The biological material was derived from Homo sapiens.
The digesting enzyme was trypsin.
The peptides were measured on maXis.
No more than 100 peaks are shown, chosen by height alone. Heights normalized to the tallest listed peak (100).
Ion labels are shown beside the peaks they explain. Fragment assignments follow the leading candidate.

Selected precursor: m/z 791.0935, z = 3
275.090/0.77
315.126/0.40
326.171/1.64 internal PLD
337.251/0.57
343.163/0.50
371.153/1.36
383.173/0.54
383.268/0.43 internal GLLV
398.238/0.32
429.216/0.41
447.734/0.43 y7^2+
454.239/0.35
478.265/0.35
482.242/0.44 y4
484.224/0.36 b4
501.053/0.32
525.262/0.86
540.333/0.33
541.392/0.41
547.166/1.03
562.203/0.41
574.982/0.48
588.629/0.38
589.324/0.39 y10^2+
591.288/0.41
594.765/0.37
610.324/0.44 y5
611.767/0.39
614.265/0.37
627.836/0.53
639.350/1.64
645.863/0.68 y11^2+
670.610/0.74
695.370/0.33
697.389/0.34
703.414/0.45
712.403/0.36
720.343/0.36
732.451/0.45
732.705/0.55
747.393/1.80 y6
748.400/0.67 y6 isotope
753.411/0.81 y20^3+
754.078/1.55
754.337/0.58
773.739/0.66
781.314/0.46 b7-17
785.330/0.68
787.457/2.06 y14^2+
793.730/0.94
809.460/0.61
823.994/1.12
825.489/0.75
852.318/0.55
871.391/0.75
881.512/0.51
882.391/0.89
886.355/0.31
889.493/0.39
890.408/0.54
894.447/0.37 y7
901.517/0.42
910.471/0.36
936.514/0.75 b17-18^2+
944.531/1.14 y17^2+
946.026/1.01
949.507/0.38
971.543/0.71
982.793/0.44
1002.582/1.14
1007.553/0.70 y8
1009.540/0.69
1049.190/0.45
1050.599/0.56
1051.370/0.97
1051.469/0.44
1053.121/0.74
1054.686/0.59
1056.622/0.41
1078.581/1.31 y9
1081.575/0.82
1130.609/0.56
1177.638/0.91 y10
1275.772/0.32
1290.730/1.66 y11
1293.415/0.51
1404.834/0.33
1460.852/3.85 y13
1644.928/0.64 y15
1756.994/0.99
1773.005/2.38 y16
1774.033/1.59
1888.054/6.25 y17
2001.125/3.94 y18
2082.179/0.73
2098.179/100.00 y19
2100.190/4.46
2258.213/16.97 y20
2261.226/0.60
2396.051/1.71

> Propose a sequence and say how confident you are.
- (ac)-AC(cam)PLDQAIGLLVAIFHKYSGR | 99%